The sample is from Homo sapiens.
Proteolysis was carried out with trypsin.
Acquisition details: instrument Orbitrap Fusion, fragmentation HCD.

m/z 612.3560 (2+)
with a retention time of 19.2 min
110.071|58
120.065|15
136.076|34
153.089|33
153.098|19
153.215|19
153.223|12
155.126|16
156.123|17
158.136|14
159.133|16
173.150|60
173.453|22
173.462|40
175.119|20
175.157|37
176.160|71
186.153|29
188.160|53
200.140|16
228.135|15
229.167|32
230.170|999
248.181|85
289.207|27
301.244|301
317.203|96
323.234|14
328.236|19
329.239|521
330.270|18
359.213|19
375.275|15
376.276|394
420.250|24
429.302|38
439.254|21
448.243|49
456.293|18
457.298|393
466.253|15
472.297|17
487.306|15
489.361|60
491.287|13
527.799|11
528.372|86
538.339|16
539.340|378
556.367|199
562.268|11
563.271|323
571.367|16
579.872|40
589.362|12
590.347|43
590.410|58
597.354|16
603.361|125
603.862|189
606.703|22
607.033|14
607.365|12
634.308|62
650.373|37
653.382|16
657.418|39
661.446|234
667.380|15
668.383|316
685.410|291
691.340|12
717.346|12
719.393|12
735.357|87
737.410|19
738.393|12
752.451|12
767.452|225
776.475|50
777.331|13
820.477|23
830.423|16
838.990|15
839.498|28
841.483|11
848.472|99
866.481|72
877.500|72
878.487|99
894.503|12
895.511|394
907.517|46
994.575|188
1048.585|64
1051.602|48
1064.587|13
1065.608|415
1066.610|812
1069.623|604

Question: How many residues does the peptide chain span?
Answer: 7 residues long.

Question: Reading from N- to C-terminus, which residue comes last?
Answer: K (lysine).

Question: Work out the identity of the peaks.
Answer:
376.276: y1+
489.361: y2+
590.410: y3+
661.446: y4+
776.475: y5+
907.517: y6+
317.203: b1+
448.243: b2+
563.271: b3+
634.308: b4+
735.357: b5+
717.346: b5-H2O+
830.423: b6-H2O+
289.207: a1+
420.250: a2+
230.170: tag ion

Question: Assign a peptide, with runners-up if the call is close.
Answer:
1. [TMT6plex]-SMDATLK[TMT6plex] (0.99)

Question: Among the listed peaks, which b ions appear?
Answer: b1, b2, b3, b4 and b5.

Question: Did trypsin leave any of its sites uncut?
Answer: There are none.

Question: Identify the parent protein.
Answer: Charged multivesicular body protein 1b (CHMP1B, Q7LBR1), residues 98 to 104.